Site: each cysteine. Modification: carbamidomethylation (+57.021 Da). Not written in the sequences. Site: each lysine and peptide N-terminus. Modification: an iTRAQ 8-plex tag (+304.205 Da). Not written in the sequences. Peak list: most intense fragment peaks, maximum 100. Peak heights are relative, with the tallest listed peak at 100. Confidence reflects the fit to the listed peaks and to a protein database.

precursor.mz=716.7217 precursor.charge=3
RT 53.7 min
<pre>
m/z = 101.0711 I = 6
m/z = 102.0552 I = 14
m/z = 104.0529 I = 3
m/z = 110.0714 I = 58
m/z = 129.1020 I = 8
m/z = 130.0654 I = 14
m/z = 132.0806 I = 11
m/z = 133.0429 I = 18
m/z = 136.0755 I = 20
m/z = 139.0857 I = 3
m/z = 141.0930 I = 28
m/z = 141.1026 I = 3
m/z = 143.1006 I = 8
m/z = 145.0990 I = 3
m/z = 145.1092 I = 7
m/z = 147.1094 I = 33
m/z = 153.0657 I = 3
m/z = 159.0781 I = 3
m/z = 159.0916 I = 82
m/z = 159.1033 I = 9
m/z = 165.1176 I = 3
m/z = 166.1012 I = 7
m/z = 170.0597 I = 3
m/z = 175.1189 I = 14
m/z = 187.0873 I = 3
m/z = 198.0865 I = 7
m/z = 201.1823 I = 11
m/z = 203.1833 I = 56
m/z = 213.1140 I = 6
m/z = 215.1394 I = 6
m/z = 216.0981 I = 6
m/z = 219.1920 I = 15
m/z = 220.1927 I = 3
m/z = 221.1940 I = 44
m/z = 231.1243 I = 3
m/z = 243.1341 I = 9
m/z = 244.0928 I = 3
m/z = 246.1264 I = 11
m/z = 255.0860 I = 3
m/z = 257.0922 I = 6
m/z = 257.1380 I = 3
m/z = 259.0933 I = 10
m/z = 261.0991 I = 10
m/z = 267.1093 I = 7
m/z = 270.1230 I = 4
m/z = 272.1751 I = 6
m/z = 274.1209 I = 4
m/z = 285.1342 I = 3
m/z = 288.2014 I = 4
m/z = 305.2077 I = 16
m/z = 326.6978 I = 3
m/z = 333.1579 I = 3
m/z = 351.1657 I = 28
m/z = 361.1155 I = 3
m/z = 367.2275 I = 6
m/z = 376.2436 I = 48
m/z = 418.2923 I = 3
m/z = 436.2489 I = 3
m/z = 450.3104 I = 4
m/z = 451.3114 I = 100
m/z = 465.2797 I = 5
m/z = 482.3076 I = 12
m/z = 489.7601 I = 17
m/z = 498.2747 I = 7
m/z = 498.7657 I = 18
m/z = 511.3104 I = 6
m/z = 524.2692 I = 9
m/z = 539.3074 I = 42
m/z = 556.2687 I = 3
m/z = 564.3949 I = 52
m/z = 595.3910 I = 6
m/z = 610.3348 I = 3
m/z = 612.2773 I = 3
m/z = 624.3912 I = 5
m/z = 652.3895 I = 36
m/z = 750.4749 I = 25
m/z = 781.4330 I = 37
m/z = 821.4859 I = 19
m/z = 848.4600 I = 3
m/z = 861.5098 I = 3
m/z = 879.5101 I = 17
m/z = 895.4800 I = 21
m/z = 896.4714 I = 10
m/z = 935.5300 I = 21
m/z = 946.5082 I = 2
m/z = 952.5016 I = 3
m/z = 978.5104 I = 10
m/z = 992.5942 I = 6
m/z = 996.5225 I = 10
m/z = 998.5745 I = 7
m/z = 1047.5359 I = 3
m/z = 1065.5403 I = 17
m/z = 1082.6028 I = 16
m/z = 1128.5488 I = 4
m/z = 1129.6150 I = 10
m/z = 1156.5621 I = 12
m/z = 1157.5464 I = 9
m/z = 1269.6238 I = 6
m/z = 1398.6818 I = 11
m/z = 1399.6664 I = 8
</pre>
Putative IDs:
1. AYLENTCIEWLK (99%)
Modifications: only the fixed ones
Chemical formula: C84[13C]14H154N22[15N]2O27S
Monoisotopic mass: 2147.1546 Da
Precursor error: -5.3 ppm
Explained intensity: 47%
Backbone bonds with an ion: 11 of 11
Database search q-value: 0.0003
Protein: MHC class I antigen (A0A1X9PQ52)
Residues: 170-181
Measured neutral mass: 2147.143 Da
Interpreted peaks: y1 = 451.3114 | y2 = 564.3949 | y3 = 750.4749 | y4 = 879.5101 | y5 = 992.5942 | b1 = 376.2436 | b2 = 539.3074 | b3 = 652.3895 | b4 = 781.4330 | b5 = 895.4800 | b6 = 996.5225 | b7 = 1156.5621 | b8 = 1269.6238 | b9 = 1398.6818 | y3-17^2+ = 367.2275 | y4-18 = 861.5098 | b6-18 = 978.5104 | a2 = 511.3104 | a3 = 624.3912 | a7 = 1128.5488 | internal CI-28 = 246.1264 | internal CI = 274.1209 | imm(E) = 102.0552 | imm(C(cam)) = 133.0429 | imm(Y) = 136.0755 | imm(W) = 159.0916 | cleaved tag = 305.2077

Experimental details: The digesting enzyme was trypsin. The spectra were recorded on Q Exactive.